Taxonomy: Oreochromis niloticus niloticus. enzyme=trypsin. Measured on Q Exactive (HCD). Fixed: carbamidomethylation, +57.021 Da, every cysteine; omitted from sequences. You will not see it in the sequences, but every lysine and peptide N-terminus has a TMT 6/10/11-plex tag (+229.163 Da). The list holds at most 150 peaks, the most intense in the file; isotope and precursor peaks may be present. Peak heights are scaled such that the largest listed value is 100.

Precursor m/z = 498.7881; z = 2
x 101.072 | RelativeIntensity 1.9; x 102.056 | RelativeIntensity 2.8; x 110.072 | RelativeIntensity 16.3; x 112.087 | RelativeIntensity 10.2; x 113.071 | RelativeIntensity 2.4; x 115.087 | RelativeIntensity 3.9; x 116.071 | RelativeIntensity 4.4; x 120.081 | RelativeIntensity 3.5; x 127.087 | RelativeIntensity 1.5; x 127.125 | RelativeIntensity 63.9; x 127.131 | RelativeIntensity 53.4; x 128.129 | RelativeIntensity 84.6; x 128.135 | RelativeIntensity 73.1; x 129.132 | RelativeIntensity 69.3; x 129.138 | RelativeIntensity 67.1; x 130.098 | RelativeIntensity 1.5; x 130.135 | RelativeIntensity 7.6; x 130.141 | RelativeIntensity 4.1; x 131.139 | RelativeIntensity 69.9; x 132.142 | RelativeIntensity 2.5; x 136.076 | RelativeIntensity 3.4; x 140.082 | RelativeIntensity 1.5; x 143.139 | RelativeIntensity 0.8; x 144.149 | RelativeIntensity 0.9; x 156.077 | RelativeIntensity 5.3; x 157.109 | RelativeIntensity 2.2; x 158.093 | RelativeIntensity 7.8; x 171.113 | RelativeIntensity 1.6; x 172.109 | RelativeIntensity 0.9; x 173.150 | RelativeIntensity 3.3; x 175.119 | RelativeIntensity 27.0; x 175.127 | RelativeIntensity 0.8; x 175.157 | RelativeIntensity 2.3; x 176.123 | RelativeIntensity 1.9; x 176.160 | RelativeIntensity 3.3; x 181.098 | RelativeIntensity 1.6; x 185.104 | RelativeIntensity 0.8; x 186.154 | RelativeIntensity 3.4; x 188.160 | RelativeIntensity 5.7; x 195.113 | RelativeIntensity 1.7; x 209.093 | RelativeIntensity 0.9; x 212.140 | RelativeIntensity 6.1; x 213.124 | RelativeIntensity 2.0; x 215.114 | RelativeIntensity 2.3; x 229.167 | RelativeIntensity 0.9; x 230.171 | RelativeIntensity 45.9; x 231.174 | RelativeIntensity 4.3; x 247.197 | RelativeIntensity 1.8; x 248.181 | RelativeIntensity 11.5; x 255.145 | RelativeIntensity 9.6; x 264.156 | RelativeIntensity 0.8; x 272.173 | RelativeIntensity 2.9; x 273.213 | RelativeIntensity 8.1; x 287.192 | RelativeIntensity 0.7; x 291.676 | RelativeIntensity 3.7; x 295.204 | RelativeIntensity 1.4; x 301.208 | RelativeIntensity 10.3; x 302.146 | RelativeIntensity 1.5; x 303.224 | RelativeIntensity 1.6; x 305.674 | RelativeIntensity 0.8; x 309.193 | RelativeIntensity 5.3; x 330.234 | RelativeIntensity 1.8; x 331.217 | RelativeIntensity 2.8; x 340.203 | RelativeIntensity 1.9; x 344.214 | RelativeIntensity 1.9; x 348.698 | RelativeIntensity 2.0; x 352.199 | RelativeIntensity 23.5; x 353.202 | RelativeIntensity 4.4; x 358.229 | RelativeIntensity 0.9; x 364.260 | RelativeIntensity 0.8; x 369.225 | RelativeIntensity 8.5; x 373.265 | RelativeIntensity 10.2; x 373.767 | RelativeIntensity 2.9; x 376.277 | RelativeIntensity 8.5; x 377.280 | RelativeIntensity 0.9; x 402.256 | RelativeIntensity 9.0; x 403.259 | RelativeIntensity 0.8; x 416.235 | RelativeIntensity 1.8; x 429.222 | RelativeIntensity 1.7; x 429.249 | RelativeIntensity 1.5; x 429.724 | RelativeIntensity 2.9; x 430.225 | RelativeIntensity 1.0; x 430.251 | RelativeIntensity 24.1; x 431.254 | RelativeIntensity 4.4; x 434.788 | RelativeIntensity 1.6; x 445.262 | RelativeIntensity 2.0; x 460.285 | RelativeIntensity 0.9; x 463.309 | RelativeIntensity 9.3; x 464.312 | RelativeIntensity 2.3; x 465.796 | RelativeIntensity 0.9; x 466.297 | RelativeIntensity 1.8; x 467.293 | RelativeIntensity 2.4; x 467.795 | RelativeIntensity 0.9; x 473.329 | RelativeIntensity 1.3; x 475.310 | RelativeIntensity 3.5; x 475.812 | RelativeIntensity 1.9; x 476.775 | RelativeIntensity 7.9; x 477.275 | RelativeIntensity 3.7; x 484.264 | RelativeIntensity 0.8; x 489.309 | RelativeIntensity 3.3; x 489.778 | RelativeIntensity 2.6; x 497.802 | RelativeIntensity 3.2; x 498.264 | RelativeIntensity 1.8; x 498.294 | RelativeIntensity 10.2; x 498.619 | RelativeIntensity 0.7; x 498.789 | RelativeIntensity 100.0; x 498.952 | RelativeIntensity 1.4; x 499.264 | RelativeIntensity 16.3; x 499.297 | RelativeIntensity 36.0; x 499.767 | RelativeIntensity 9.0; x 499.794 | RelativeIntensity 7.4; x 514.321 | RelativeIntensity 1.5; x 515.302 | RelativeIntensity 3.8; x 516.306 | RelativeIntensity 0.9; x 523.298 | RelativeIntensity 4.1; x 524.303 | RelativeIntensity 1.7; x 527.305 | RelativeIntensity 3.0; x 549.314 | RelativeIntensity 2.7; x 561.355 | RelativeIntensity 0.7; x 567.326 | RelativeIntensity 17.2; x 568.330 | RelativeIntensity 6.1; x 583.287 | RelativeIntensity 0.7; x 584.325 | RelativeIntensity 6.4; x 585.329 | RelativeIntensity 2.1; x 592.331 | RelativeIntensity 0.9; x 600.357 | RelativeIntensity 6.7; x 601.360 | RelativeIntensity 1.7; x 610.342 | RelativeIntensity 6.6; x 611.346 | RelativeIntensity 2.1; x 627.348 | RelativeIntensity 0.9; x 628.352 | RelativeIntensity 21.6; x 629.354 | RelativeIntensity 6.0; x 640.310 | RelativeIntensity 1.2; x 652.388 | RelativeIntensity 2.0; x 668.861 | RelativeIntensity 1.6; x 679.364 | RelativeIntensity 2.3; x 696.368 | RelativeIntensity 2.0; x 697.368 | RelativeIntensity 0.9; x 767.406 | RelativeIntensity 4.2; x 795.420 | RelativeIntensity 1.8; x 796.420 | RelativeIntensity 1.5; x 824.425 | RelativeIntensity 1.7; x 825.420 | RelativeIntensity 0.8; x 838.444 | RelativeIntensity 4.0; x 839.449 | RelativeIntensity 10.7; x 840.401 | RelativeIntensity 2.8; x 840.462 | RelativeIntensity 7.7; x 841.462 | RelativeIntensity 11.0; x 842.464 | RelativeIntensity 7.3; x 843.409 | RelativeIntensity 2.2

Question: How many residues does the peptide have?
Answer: The peptide has 7 residues.

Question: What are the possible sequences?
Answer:
1. AEPTPPR (secure)

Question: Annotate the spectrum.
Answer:
498.789,p^2+
128.129,reporter ion
128.135,reporter ion
131.139,reporter ion
129.132,reporter ion
129.138,reporter ion
127.125,reporter ion
127.131,reporter ion
230.171,tag ion
175.119,y1
430.251,b2
352.199,y3-NH3
628.352,b4
567.326,y5
301.208,b1
112.087,Imm-R-NH3
255.145,y2-NH3
402.256,a2
369.225,y3
273.213,a1
158.093,y1-NH3
130.135,reporter ion
600.357,a4
610.342,b4-H2O
568.330,y5 iso1
629.354,b4 iso1
431.254,b2 iso1
353.202,y3-NH3 iso1
231.174,tag ion iso1
130.141,reporter ion
527.305,b3
272.173,y2
102.056,Imm-E
549.314,y5-H2O
132.142,reporter ion iso1
157.109,y1-H2O
611.346,b4-H2O iso1
696.368,y6
176.123,y1 iso1
601.360,a4 iso1
697.368,y6 iso1
403.259,a2 iso1

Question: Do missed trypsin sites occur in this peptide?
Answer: Missed sites: 0.